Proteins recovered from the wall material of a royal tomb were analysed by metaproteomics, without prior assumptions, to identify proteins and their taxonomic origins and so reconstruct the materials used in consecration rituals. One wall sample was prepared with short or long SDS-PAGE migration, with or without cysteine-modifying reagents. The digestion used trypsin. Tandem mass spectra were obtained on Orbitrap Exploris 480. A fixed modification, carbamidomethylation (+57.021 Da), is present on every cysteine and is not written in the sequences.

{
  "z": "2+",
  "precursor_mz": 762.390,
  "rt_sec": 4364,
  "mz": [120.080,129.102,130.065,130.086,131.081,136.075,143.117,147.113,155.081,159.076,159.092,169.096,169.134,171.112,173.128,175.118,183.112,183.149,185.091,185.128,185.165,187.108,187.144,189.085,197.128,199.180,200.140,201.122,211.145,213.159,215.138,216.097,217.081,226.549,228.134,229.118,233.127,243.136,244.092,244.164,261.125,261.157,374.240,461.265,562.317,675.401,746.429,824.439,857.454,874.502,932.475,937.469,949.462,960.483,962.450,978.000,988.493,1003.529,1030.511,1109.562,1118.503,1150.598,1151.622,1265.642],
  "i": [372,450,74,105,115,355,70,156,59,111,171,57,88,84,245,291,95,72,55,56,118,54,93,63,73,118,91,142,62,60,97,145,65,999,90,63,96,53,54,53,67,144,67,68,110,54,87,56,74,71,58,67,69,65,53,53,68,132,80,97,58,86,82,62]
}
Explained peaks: 120.080: Imm-F, 129.102: y(1)-H2O, 130.086: y(1)-NH3, 131.081: a(2), 147.113: y(1), 159.076: b(2), 187.108: y(2)-NH3, 228.134: internal LGG, 261.157: y(3), 374.240: y(4), 461.265: y(5), 562.317: y(6), 675.401: y(7), 746.429: y(8), 874.502: y(9), 962.450: b(9), 1003.529: y(10), 1150.598: y(11)
Best hit: SATNFEQALTSLGGK [very strong]
PTMs: none | Calculated mass: 1522.7627 Da | Share of listed intensity explained: 31% | Bond coverage: 11 of 14 | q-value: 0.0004 | Measured neutral mass: 1522.765 Da | Residues the ladder does not order: S1-A2, T3-N4